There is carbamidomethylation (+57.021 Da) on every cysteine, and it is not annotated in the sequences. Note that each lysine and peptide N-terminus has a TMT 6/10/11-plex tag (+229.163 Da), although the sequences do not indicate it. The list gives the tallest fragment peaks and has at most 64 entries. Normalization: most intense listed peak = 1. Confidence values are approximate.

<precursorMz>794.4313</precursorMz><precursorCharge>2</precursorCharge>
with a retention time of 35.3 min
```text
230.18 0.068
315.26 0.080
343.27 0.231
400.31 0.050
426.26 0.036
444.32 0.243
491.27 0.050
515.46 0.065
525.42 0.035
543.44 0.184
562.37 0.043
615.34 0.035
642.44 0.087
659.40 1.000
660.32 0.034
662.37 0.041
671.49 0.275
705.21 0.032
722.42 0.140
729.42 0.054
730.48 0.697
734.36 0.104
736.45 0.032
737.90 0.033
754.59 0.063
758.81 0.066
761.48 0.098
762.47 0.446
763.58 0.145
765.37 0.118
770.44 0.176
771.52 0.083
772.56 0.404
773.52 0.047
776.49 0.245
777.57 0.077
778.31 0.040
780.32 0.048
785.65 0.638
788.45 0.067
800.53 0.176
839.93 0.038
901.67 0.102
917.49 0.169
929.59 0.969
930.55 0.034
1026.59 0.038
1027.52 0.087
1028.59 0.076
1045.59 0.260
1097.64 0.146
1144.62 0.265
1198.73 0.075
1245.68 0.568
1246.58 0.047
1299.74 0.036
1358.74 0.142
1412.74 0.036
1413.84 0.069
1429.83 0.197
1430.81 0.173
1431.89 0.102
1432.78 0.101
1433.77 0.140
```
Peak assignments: y4 at 491.27; y5 at 562.37; y6 at 659.40; y7 at 788.45; y8 at 917.49; y9 at 1045.59; y10 at 1144.62; y11 at 1245.68; b1 at 343.27; b2 at 444.32; b3 at 543.44; b4 at 671.49; b5 at 800.53; b6 at 929.59; b7 at 1026.59; b8 at 1097.64; b9 at 1198.73; b10 at 1299.74; b11 at 1413.84; y6-NH3 at 642.44; y7-H2O at 770.44; y9-H2O at 1027.52; b2-H2O at 426.26; b3-H2O at 525.42; a1 at 315.26; a3 at 515.46; a5 at 772.56; parent-H2O 2+ at 785.65; y6 M+1 at 660.32; y7-H2O M+1 at 771.52; b6 M+1 at 930.55; y11 M+1 at 1246.58
Best match: LTVQEEPATTNR
Confidence: firm
Modifications: only the fixed ones
Formula: C64[13C]4H115N18[15N]O24
Share of listed intensity explained: 64%
Bonds covered: 11 of 11
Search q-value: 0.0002
Order not shown by the fragments: none

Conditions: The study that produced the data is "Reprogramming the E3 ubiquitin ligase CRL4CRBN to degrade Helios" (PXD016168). The biological source of the sample is Homo sapiens. Sample conditions: run type: fraction series; strain: Jurkat; material: cells; health: T-cell acute lymphoblastic leukemia cell line; time: 4 hours; tmt channels: vehicle (DMSO) x3, ALV1 1 µM, ALV2 1 µM; fraction: 15. Protein digestion was performed with trypsin. Peptides were fragmented with CID and the spectra were recorded on Orbitrap Fusion Lumos. MS2 resolution: low (0.5 m/z tolerance).